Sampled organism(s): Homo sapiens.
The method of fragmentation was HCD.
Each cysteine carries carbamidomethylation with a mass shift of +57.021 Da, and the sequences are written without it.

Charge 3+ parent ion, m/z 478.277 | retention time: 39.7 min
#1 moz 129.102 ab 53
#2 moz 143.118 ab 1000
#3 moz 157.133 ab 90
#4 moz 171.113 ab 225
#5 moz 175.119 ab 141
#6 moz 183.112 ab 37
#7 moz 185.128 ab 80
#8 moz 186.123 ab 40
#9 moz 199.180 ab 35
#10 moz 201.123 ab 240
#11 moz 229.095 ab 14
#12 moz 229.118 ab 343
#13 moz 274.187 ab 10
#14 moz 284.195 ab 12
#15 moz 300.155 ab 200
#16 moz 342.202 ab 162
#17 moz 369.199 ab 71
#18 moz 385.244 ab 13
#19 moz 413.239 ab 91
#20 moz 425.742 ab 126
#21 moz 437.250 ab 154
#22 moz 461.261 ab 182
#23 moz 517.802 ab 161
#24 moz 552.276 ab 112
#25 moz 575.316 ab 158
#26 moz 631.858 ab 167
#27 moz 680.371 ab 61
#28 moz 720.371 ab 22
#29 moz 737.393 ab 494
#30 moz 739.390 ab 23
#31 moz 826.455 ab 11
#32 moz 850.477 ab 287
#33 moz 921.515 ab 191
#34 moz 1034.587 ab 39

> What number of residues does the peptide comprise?
A total of 13 residues.

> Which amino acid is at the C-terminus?
Arginine (R).

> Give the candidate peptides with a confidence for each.
GLLDLALGKDYVR
Reliability: near certain, 99%

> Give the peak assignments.
y(1) (175.119); y(2) (274.187); y(3) (437.250); y(4) (552.276); y(5) (680.371); y(6) (737.393); y(6)++ (369.199); y(7) (850.477); y(7)++ (425.742); y(8) (921.515); y(8)++ (461.261); y(9)++ (517.802); y(10)++ (575.316); y(11)++ (631.858); b(2) (171.113); b(3) (284.195); y(6)-NH3 (720.371); a(2) (143.118); internal LA-CO (157.133); internal LA (185.128); internal GK (186.123); internal LD-CO (201.123); internal LD (229.118); internal DLA (300.155); internal LLD (342.202); internal LDLA (413.239)

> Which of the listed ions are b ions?
b2 and b3.

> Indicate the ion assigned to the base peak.
Identity of m/z 143.118: a(2) - the first 2 residues (GL), charge 1+, minus CO.

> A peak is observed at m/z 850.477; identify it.
mz=850.477; ion=y(7); description=the last 7 residues (LGKDYVR), charge 1+